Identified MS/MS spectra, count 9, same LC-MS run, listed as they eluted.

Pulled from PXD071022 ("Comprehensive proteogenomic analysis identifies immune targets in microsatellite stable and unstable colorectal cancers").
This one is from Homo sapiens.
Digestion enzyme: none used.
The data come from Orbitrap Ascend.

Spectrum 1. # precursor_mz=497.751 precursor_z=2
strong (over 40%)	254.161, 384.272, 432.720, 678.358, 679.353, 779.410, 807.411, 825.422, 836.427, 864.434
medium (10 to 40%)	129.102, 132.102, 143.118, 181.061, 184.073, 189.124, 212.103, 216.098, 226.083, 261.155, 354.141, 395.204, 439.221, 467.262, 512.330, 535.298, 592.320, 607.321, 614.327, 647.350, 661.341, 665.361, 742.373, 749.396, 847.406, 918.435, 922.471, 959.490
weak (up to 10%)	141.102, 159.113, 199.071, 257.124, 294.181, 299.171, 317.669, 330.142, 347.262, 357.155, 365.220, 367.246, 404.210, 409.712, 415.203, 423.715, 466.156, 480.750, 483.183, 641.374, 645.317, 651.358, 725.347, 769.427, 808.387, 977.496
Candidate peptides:
1) ASSAAQNAFK (90%)
Fragment ions: {"y2": 294.181, "y3": 365.220, "y5": 607.321, "y6": 678.358, "y7": 749.396, "y8": 836.427, "y1-H2O": 129.102, "y8-H2O++": 409.712}
Another precursor seems to contribute: RPPPSGSQGL [z=2] - y1 132.102, y2 189.124, b2 254.161, b5 535.298, b6 592.320, y7 645.317, b7 679.353, y8 742.373, b8 807.411, b9 864.434

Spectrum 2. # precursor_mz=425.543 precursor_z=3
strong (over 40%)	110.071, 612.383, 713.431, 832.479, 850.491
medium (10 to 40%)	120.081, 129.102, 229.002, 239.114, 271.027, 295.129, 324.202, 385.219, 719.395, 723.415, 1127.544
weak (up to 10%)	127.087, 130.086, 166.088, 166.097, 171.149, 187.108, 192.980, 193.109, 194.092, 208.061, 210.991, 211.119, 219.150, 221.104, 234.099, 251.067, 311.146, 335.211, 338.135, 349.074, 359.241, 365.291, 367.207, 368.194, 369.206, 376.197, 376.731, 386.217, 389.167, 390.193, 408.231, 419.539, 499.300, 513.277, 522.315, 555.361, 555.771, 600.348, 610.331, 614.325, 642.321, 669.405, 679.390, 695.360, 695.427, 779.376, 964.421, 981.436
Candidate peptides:
1) RLDQEHSDKF (99%)
Fragment ions: {"y1": 166.088, "b3": 385.219, "b4": 513.277, "b5": 642.321, "b6": 779.376, "b6++": 390.193, "b8": 981.436, "b2-NH3++": 127.087, "b3-H2O": 367.207, "b3-NH3": 368.194, "a5": 614.325, "prec-H2O+++": 419.539, "H immonium": 110.071, "F immonium": 120.081}

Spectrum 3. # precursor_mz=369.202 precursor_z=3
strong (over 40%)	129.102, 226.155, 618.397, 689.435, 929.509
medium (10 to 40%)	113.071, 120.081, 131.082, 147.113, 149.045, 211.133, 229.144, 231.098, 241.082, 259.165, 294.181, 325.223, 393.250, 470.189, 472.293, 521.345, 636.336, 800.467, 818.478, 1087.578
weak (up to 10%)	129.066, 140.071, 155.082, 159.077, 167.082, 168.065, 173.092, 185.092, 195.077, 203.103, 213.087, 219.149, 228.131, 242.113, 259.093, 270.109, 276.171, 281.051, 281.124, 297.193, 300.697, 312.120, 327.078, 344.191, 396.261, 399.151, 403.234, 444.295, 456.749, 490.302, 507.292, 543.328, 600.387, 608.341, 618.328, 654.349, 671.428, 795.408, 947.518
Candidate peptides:
1) GTEEAPKVFK (99%)
Fragment ions: {"y1": 147.113, "y2": 294.181, "y3": 393.250, "y4": 521.345, "y5": 618.397, "y6": 689.435, "y7": 818.478, "y8": 947.518, "b2": 159.077, "y1-H2O": 129.102, "y2-H2O": 276.171, "y7-H2O": 800.467, "y8-H2O": 929.509, "b3-H2O": 270.109, "b4-H2O": 399.151, "b5-H2O": 470.189, "a2": 131.082, "int(TE-CO)": 203.103, "int(TE-H2O)": 213.087, "int(PK)": 226.155, "int(TE)": 231.098, "int(EE-H2O)": 241.082, "int(EE)": 259.093, "int(APK)": 297.193, "int(PKV)": 325.223, "int(APKV)": 396.261, "int(PKVF)": 472.293, "F immonium": 120.081}

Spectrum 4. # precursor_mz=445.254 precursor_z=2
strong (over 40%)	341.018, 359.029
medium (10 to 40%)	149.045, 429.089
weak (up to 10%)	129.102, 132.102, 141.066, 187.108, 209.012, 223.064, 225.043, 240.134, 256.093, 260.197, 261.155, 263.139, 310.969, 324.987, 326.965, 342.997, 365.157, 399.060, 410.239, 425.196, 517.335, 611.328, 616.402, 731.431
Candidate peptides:
1) GTDVGTVLK (90%)
Fragment ions: {"y2": 260.197, "y5": 517.335, "y6": 616.402, "y7": 731.431, "y1-H2O": 129.102, "b2-H2O": 141.066, "b3-H2O": 256.093}

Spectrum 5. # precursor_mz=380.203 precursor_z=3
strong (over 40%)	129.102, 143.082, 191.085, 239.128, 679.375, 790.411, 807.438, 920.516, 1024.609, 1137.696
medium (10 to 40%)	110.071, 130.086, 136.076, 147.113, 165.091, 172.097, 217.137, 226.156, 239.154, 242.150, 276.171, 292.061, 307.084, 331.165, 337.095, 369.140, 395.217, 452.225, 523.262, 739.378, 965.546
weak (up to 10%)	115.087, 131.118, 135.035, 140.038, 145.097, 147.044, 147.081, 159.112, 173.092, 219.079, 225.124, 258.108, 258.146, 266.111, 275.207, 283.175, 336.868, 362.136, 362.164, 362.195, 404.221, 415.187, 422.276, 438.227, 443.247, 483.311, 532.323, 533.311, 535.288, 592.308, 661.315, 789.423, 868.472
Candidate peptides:
1) SMIQEQFKK (99%)
Fragment ions: {"y1": 147.113, "y2": 275.207, "y3": 422.276, "y5": 679.375, "y6": 807.438, "y6++": 404.221, "y7": 920.516, "b2": 219.079, "y1-H2O": 129.102, "y1-NH3": 130.086, "y4-H2O": 532.323, "y4-NH3": 533.311, "y6-H2O": 789.423, "y6-NH3": 790.411, "y6-H2O++": 395.217, "a2": 191.085}

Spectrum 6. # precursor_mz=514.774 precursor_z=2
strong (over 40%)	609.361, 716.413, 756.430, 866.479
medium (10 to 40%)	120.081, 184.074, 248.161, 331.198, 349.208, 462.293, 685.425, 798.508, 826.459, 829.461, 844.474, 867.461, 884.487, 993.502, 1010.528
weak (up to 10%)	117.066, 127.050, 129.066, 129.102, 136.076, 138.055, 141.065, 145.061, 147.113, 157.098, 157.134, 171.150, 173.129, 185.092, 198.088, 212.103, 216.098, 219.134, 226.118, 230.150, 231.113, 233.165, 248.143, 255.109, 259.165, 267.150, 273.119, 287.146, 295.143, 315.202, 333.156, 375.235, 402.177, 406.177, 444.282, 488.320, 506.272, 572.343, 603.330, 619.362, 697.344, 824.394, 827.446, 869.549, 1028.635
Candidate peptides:
1) GSQFFITTK (99%)
Fragment ions: {"y1": 147.113, "y2": 248.161, "y3": 349.208, "y4": 462.293, "y5": 609.361, "y6": 756.430, "y7": 884.487, "b2": 145.061, "b3": 273.119, "y1-H2O": 129.102, "y2-H2O": 230.150, "y3-H2O": 331.198, "y4-H2O": 444.282, "y7-H2O": 866.479, "y7-NH3": 867.461, "b2-H2O": 127.050, "b3-H2O": 255.109, "b4-H2O": 402.177, "a2": 117.066, "int(SQ-H2O)": 198.088, "int(SQ)": 216.098, "int(FF-CO)": 267.150, "int(FF)": 295.143, "F immonium": 120.081}
Another precursor seems to contribute: GTAIIQLPSK [z=2] - y5 572.343, y6 685.425, y7 798.508, y8 869.549

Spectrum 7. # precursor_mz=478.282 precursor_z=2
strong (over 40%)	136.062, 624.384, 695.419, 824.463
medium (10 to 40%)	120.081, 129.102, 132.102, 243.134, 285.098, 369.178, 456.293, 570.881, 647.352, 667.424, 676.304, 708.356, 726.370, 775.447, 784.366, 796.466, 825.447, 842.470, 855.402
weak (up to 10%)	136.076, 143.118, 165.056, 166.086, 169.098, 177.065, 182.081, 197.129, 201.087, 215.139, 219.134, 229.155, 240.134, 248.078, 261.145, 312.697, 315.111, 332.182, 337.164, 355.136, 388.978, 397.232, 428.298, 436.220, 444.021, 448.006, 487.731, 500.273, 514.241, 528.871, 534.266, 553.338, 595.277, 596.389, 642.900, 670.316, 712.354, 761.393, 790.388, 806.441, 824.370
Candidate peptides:
1) RSLVPAAEL (98%)
Fragment ions: {"y1": 132.102, "y2": 261.145, "y3": 332.182, "y5": 500.273, "b4": 456.293, "b6": 624.384, "b6++": 312.697, "b7": 695.419, "b8": 824.463, "y2-H2O": 243.134, "a4": 428.298, "a6": 596.389, "a7": 667.424, "a8": 796.466, "int(PAA)": 240.134, "int(PAAE)": 369.178}

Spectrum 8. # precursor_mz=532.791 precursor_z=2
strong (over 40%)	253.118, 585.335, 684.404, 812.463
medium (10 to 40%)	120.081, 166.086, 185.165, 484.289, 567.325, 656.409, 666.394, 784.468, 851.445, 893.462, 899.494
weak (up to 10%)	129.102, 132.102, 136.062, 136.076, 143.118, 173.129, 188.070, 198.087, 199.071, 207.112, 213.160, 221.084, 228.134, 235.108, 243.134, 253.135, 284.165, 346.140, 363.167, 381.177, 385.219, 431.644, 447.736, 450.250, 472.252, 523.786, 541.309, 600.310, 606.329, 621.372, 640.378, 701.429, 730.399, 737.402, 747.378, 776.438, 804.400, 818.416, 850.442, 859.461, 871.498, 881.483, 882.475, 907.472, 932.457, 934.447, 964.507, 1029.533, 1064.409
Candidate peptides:
1) RLDVTVQSF (99%)
Fragment ions: {"y1": 166.086, "y2": 253.118, "y3": 381.177, "b3": 385.219, "b4": 484.289, "b5": 585.335, "b6": 684.404, "b7": 812.463, "b8": 899.494, "b8++": 450.250, "y2-H2O": 235.108, "y3-H2O": 363.167, "b5-H2O": 567.325, "b5-H2O++": 284.165, "b6-H2O": 666.394, "b8-H2O": 881.483, "b8-NH3": 882.475, "a6": 656.409, "a7": 784.468, "a8": 871.498, "prec-H2O++": 523.786, "int(VQ)": 228.134, "F immonium": 120.081}

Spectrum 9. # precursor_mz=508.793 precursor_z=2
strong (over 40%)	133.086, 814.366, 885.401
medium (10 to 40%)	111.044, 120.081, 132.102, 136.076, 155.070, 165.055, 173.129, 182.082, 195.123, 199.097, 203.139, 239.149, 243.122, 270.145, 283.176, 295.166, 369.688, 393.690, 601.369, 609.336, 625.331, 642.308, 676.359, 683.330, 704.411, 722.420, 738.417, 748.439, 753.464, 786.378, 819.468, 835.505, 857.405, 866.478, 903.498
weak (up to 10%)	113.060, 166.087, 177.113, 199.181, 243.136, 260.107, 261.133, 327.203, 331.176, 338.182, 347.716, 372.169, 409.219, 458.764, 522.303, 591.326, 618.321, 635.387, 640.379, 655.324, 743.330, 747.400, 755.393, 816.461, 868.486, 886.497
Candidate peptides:
1) ISIAHSLLY (95%)
Fragment ions: {"y1": 182.082, "y2": 295.166, "y7": 816.461, "y8": 903.498, "b5": 522.303, "b6": 609.336, "b7": 722.420, "b8": 835.505, "b6-H2O": 591.326, "b7-H2O": 704.411, "a2": 173.129, "int(HSL)": 338.182, "int(SIAH)": 409.219, "Y immonium": 136.076}